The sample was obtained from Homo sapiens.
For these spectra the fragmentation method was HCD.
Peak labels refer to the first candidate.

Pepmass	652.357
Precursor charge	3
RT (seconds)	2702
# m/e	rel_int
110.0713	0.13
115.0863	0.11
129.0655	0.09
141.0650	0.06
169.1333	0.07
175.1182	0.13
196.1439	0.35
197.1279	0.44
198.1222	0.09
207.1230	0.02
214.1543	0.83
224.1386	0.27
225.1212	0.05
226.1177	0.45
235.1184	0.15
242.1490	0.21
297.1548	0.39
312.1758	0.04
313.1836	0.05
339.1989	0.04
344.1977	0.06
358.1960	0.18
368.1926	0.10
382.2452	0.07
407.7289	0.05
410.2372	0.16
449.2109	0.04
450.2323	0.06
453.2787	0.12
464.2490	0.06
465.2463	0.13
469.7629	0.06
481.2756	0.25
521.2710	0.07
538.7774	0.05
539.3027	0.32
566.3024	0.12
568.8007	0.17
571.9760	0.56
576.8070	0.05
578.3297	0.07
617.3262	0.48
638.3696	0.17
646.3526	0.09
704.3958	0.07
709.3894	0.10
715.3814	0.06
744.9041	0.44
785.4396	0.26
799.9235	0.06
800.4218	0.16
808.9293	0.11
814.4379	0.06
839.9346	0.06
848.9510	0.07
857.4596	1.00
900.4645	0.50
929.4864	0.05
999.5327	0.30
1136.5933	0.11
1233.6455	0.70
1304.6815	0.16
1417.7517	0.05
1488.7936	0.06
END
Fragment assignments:
110.07 Imm-H
175.12 y(1)+
198.12 internal PQ-CO
207.12 internal PH-CO
214.15 a(2)+
224.14 b(2)-H2O+
225.12 b(2)-NH3+
226.12 internal PQ
235.12 internal PH
242.15 b(2)+
297.15 internal PQA
312.18 y(2)+
313.18 internal QAL
339.20 b(3)+
410.24 internal LPQA
449.21 internal PHVD
450.23 b(4)-NH3+
469.76 b(9)-H2O++
481.28 internal PQALA
521.27 b(5)-NH3+
539.30 y(5)+
568.80 y(10)++
571.98 y(16)+++
576.81 b(11)-H2O++
578.33 internal PQALAP
617.33 y(11)++
638.37 y(6)+
646.35 precursor-H2O+++
709.39 y(13)++
744.90 y(14)++
785.44 y(7)+
799.92 y(15)-H2O++
800.42 y(15)-NH3++
808.93 y(15)++
848.95 y(16)-NH3++
857.46 y(16)++
900.46 y(8)+
999.53 y(9)+
1136.59 y(10)+
1233.65 y(11)+
1304.68 y(12)+
1417.75 y(13)+
1488.79 y(14)+
Possible peptides:
* QLPQALAPHVDFVGGLHR [very strong]
Chemical formula: C89H139N27O23; Monoisotopic mass: 1954.0537 Da; Share of listed intensity explained: 80%; Species: Homo sapiens; Neutral mass: 1954.049 Da; Order taken from the database: Q1-L2, G14-L16